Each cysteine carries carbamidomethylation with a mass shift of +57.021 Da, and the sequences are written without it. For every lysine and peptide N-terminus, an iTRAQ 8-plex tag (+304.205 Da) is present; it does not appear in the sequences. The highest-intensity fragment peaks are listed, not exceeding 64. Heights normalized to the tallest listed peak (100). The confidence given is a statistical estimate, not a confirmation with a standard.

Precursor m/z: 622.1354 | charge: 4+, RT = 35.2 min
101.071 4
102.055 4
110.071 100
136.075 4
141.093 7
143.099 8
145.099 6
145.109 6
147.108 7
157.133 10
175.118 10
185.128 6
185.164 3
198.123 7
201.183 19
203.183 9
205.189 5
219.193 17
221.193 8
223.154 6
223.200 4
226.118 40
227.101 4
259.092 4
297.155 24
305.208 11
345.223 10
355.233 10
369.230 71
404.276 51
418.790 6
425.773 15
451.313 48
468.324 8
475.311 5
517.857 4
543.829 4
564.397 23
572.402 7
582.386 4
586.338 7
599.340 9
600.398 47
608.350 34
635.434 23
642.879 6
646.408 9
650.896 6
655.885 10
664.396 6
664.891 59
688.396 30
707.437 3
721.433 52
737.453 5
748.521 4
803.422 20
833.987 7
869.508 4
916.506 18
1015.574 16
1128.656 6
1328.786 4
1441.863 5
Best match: VTERPNITIIPQAIALK (secure)
Modifications: only the fixed ones; Formula: C99[13C]14H197N29[15N]2O30; Precursor mass error: -5.1 ppm; Share of listed intensity explained: 37%; Cleavages seen: 9 of 16; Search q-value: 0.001; Observed mass: 2484.512 Da
Matched peaks: 451.31 y_1 | 564.40 y_2 | 635.43 y_3 | 748.52 y_4 | 404.28 b_1 | 608.35 b_8^2 | 1328.79 b_9 | 664.89 b_9^2 | 1441.86 b_10 | 721.43 b_10^2 | 833.99 b_12^2 | 869.51 b_13^2 | 599.34 b_8-H2O^2 | 655.89 b_9-H2O^2 | 297.16 int(PQA) | 101.07 imm Q | 102.06 imm E

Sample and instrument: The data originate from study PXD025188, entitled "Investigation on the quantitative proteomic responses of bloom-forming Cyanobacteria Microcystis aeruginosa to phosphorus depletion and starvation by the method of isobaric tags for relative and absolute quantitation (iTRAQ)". Source species: Microcystis aeruginosa. The protein sample was treated with trypsin for digestion. Setup: Q Exactive HF, HCD.